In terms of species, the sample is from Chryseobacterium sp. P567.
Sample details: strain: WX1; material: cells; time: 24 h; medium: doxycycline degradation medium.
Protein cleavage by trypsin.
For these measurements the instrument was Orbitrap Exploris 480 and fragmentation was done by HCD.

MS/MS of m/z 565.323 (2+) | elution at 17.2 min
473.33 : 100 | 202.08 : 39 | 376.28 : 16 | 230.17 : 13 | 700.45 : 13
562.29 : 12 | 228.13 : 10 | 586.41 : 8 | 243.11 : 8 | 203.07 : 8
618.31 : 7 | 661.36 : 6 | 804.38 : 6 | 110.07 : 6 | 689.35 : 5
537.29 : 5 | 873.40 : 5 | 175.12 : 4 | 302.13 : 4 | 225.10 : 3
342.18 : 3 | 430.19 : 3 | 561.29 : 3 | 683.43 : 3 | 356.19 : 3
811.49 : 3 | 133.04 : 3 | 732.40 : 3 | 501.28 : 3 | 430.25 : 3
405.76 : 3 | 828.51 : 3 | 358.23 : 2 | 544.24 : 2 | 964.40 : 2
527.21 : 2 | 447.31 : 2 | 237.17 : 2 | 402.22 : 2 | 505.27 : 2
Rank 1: SDVQNLPK[TMT6plex]
Estimated confidence: 99%
Could also be: none
PTMs: a TMT 6/10/11-plex tag on K8; Molecular formula: C46[13C]4H85N12[15N]O16; Calculated mass: 1128.6342 Da; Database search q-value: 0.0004; Protein: Alpha-2-macroglobulin domain-containing protein (EU348_02905, A0A411DIF3); Protein positions: 827-834
Interpreted peaks: 473.33 = y_2 | 376.28 = y_1 | 230.17 = tag ion | 700.45 = y_4 | 228.13 = int(VQ) | 586.41 = y_3 | 243.11 = int(QN) | 203.07 = b_2 | 302.13 = b_3 | 342.18 = int(VQN) | 430.19 = b_4 | 683.43 = y_4-NH3 | 356.19 = int(QNL) | 811.49 = y_5-NH3 | 828.51 = y_5 | 544.24 = b_5 | 527.21 = b_5-NH3